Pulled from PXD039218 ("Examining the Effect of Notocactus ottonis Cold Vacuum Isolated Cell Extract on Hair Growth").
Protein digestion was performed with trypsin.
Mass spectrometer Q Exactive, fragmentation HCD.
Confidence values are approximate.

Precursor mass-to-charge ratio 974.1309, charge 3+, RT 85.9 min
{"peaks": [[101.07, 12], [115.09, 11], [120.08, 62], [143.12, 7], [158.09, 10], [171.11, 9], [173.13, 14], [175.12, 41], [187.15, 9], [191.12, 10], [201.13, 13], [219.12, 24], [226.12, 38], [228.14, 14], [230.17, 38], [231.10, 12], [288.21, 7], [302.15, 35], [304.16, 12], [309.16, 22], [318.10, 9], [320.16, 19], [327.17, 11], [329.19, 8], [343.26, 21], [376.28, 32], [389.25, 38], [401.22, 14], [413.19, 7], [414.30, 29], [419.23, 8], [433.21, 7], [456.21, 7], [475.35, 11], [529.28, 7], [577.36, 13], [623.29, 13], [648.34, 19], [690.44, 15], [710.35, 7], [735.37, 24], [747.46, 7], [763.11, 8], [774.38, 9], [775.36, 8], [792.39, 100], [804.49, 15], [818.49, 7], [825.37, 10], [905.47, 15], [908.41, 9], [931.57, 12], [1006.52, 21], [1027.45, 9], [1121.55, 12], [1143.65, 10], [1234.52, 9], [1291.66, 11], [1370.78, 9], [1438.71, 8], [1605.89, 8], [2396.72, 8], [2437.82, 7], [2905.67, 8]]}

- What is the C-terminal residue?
  Arginine, symbol R.

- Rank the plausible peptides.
  FATVQYSDDPQTEFGLDTLGSGSDTIR
Reliability: very strong

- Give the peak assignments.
  101.07 -> immonium Q, 120.08 -> immonium F, 143.12 -> int GL-CO, 158.09 -> y1-NH3, 171.11 -> int GL, 173.13 -> int TV-CO, 175.12 -> y1, 191.12 -> a2, 201.13 -> int TV, 219.12 -> b2, 226.12 -> int PQ, 228.14 -> int VQ, 231.10 -> int TE, 288.21 -> y2, 302.15 -> b3-H2O, 309.16 -> int PQT-H2O, 318.10 -> int SDD, 320.16 -> b3, 327.17 -> int PQT, 329.19 -> int TVQ, 389.25 -> y3, 401.22 -> b4-H2O, 419.23 -> b4, 433.21 -> int FGLD, 456.21 -> int PQTE, 529.28 -> b5-H2O, 648.34 -> y6, 710.35 -> b6, 735.37 -> y7, 774.38 -> y8-H2O, 775.36 -> y8-NH3, 792.39 -> y8, 905.47 -> y9, 1006.52 -> y10, 1027.45 -> b9, 1121.55 -> y11, 1291.66 -> y13

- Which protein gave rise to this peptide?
  Collagen alpha-1(VII) chain (Col7a1, Q63870, Mus musculus), residues 80 to 106.

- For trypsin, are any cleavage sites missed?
  Zero missed sites.

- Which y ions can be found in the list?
  y1, y2, y3, y6, y7, y8, y9, y10, y11 and y13.

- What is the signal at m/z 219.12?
  Ion: b2. m/z: 219.12. Corresponds to the first 2 residues (FA), charge 1+.